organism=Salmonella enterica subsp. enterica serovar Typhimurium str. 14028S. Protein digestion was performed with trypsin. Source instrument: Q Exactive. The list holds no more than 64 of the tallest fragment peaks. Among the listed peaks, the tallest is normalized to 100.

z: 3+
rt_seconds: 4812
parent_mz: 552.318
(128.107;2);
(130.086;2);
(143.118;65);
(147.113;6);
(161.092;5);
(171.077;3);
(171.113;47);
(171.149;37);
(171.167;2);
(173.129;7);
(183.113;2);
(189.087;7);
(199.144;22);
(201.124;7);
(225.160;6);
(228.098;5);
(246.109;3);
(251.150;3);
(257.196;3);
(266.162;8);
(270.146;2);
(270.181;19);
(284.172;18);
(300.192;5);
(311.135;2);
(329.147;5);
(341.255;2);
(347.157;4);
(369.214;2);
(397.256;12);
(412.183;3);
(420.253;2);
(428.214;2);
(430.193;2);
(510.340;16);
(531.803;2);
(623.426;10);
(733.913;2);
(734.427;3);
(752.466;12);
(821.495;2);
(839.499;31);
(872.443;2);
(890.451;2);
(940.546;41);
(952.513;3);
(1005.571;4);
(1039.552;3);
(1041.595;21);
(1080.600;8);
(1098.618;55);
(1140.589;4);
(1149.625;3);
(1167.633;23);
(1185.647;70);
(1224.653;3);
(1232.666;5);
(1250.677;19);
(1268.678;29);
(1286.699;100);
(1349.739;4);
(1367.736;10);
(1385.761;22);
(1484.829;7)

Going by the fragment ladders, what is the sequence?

For the precursor at m/z 552.318 in charge state 3+, the neutral mass is 1653.932 Da.

y-ion ladder, read starting at the C-terminus, from H2O plus a proton (19.018):
y1 147.113: +128.095 = K
y2 284.172: +137.059 = H
y3 397.256: +113.084 = L/I
y4 510.340: +113.084 = L/I
y5 623.426: +113.086 = L/I
y6 752.466: +129.040 = E
y7 839.499: +87.033 = S
y8 940.546: +101.047 = T
y9 1041.595: +101.049 = T
y10 1098.618: +57.023 = G
y11 1185.647: +87.029 = S
y12 1286.699: +101.052 = T
y13 1385.761: +99.062 = V
y14 1484.829: +99.068 = V
Subtract the last y ion from the whole peptide (MH+): 170.11 = a gap that fits A + V, or G + L/I (order open)

The b-ion series, read from the N-terminus, with a start of 1.007 (one proton):
b2 171.113: +170.106 = a gap that fits A + V, or G + L/I (order open)
b3 270.181: +99.068 = V

Reading, N- to C-terminus: <gap 170.106>VVTSGTTSELLLHK (unresolved stretches are given as masses). L stands for leucine or isoleucine, which have the same mass.

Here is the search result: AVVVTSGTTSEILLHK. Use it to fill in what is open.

170.106 Da is AV, whose residues add up to 170.106.
Its calculated mass is 1653.930 Da, and the precursor gives 1653.932.

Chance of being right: 99%
Fragment annotation:
130.09  y1-NH3
143.12  a2
147.11  y1
161.09  int(TS-CO)
171.08  int(TS-H2O)
171.11  b2
171.15  int(VV-CO)
173.13  int(VT-CO)
183.11  int(VT-H2O)
189.09  int(TS)
199.14  int(VV)
201.12  int(VT)
228.10  int(TSG-H2O)
246.11  int(TSG)
251.15  int(LH)
266.16  y2-H2O
270.18  b3
284.17  y2
300.19  int(VVT)
347.16  int(TSGT)
397.26  y3
420.25  y7^2
510.34  y4
623.43  y5
733.91  y14-H2O^2
752.47  y6
821.50  y7-H2O
839.50  y7
940.55  y8
1041.60  y9
1080.60  y10-H2O
1098.62  y10
1167.63  y11-H2O
1185.65  y11
1268.68  y12-H2O
1286.70  y12
1385.76  y13
1484.83  y14